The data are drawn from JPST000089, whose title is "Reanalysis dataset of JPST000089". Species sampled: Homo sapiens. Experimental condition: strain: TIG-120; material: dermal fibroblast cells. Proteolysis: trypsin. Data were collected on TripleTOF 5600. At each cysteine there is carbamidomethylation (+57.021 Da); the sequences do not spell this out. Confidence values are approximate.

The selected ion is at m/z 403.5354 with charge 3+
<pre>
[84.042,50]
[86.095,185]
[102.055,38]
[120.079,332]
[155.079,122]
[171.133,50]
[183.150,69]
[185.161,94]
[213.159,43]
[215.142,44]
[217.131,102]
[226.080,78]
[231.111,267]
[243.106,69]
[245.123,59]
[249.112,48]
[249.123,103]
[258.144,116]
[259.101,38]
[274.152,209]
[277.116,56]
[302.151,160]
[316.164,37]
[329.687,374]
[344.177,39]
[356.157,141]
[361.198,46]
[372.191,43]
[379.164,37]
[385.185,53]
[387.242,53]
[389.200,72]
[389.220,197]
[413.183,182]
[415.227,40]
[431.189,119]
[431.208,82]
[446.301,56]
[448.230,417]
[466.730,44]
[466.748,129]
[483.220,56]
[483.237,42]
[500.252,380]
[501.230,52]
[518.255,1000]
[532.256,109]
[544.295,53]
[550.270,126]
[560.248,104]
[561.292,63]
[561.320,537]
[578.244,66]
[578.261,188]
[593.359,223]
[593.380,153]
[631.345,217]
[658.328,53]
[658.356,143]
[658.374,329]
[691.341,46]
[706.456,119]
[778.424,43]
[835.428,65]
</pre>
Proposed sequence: EFPGFLENQK [high, 99%]
Precursor error: -2.5 ppm
Explained intensity: 47%
Backbone bonds with an ion: 6 of 9
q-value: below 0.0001
Measured neutral mass: 1207.584 Da
Order not shown by the fragments: E1-F2, N8-K10
Peaks accounted for:
ion	m/z
y3	389.220
y4	518.255
y5	631.345
y6	778.424
y7	835.428
y8++	466.748
b2	277.116
b4	431.189
b5	578.261
b6	691.341
y2-NH3	258.144
y3-NH3	372.191
y4-H2O	500.252
y4-NH3	501.230
b3-H2O	356.157
b4-H2O	413.183
b5-H2O	560.248
a1	102.055
a2	249.123
PG internal	155.079
NQ internal	243.106
FPG internal	302.151
immonium L/I	86.095
immonium F	120.079